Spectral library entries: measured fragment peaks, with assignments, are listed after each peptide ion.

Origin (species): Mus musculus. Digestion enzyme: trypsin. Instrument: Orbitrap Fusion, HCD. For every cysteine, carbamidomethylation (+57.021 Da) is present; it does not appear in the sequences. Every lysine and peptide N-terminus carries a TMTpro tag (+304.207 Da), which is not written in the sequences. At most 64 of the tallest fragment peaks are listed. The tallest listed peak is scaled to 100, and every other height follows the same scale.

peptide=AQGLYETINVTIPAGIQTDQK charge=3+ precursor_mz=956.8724
{1849.010, 14}
{1757.866, 46}
{1754.852, 28}
{1751.849, 48}
{1750.847, 34}
{1749.852, 12}
{1492.745, 47}
{1394.678, 24}
{1393.675, 22}
{1294.694, 21} (b9)
{1261.708, 100} (y9)
{1243.683, 14}
{1180.656, 15} (b8)
{1178.618, 14}
{1177.599, 22}
{1153.610, 23}
{1093.620, 26} (y7)
{1067.572, 44} (b7)
{1064.519, 27}
{1049.560, 51} (b7-H2O)
{1006.541, 26}
{966.522, 41} (b6)
{963.472, 28}
{949.514, 14}
{947.487, 21}
{923.515, 15} (y5)
{906.474, 12}
{848.467, 15}
{837.481, 34} (b5)
{820.472, 12}
{795.454, 23} (y4)
{759.383, 38}
{735.386, 32}
{697.389, 16}
{674.417, 81} (b4)
{631.357, 29} (y9++)
{606.343, 12}
{581.825, 17}
{579.380, 23} (y2)
{533.287, 30}
{525.284, 44}
{519.313, 14}
{504.314, 12} (b2)
{477.171, 13}
{477.129, 12}
{451.321, 44} (y1)
{420.243, 63}
{419.245, 17}
{418.299, 12}
{376.253, 14} (b1)
{376.152, 21}
{358.144, 14}
{339.204, 12} (int. IPAG)
{305.215, 16} (whole tag)
{297.157, 19}
{293.113, 12}
{230.171, 13}
{227.103, 13}
{226.119, 12} (int. PAG)
{175.119, 14}
{173.502, 95}
{173.493, 25}
{136.076, 25} (immonium Y)
{106.276, 12}
ID confidence: confident